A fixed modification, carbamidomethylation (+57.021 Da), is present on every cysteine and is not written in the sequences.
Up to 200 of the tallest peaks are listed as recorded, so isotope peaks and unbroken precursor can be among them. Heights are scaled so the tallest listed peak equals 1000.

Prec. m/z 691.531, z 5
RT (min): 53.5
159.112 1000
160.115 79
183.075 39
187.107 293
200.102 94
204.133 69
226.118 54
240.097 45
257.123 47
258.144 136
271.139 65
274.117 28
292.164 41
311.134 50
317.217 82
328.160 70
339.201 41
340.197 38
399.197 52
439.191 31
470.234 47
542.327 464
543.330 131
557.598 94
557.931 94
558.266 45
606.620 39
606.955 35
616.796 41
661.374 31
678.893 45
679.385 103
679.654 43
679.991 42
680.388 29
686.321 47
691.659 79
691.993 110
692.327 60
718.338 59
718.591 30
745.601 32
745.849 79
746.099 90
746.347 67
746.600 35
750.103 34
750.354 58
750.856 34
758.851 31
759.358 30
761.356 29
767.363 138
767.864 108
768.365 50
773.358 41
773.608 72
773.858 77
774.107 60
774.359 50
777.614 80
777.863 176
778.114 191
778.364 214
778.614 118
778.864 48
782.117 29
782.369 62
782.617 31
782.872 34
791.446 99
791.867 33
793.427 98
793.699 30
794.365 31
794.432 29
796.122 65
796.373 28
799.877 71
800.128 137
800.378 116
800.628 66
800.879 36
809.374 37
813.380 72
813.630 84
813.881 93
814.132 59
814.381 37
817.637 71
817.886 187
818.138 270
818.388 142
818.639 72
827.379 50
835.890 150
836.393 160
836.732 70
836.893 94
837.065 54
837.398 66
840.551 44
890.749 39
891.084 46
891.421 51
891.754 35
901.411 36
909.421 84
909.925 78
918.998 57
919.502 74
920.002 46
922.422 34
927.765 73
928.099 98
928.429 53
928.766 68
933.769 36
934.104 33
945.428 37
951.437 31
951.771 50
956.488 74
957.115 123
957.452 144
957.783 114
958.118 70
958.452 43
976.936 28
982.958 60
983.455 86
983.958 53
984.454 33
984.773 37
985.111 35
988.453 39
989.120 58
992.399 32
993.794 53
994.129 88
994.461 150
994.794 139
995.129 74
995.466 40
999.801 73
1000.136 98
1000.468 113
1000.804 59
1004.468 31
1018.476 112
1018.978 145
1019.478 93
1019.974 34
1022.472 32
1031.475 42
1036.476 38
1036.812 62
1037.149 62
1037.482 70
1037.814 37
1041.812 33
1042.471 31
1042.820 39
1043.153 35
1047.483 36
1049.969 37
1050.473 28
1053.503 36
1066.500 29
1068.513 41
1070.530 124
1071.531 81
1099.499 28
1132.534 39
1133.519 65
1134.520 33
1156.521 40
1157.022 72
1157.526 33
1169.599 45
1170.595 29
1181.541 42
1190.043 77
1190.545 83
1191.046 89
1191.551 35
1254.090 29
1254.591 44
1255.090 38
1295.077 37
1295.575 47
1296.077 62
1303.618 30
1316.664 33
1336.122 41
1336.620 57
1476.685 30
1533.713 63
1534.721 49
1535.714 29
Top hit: SVAAQQAQYKDQ[Deamidated]VAFFHGCFVNYNHPQLGK
Estimated confidence: 0.85
Alternative assignments: none
Formula: C156H225N43O45S
Monoisotopic mass: 3452.6360 Da
Share of listed intensity explained: 49%
Backbone bonds with an ion: 23 of 29
Precursor neutral mass: 3452.619 Da
Order not fixed by the main ion series: S1-V2, A4-Q5, A7-Q8, Q12-V13, P26-Q27, G29-K30
Labelled peaks:
159.112 y3(2+)
542.327 y5
187.107 b2
836.393 y14(2+)+i
835.890 y14(2+)
1018.978 y17(2+)+i
957.452 y24(3+)+i
767.363 y13(2+)
258.144 b3
543.330 y5+i
1070.530 y9
957.115 y24(3+)
957.783 y24(3+)+2i
1000.468 y25(3+)+2i
1018.476 y17(2+)
767.864 y13(2+)+i
679.385 y6
1000.136 y25(3+)+i
793.427 y7
557.931 y14(3+)+i
200.102 AQ internal
557.598 y14(3+)
836.893 y14(2+)+2i
1019.478 y17(2+)+2i
1191.046 y20(2+)+2i
983.455 y16(2+)+i
909.421 y15(2+)
1190.545 y20(2+)+i
317.217 y3
1071.531 y9+i
909.925 y15(2+)+i
1190.043 y20(2+)
956.488 y8
999.801 y25(3+)
328.160 AQQ internal
958.118 y24(3+)+3i
204.133 y2
837.398 y14(2+)+3i
271.139 AAQ internal
1533.713 y13
982.958 y16(2+)
1000.804 y25(3+)+3i
226.118 PQ internal
983.958 y16(2+)+2i
399.197 AAQQ internal
891.421 y22(3+)+2i
827.379 y14-17(2+)
768.365 y13(2+)+2i
1534.721 y13+i
470.234 y8-17(2+)
257.123 QQ internal
891.084 y22(3+)+i
558.266 y14(3+)+2i
1169.599 y10
1254.591 y21(2+)+i
1181.541 y20-17(2+)
339.201 PQL internal
292.164 YK internal
890.749 y22(3+)
606.620 y15(3+)
1132.534 y19(2+)
340.197 y6(2+)
1255.090 y21(2+)+2i
1053.503 y9-17
1191.551 y20(2+)+3i
891.754 y22(3+)+3i
606.955 y15(3+)+i
1019.974 y17(2+)+3i
984.454 y16(2+)+3i
1316.664 y11
758.851 y13-17(2+)
759.358 y13-17(2+)+i
793.699 y20(3+)
1476.685 y12
1170.595 y10+i
1254.090 y21(2+)
680.388 y6+i
794.432 y7+i
1535.714 y13+2i

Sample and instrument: Proteins were subjected to digestion with trypsin. Instrument and fragmentation method: Orbitrap Fusion Lumos, HCD.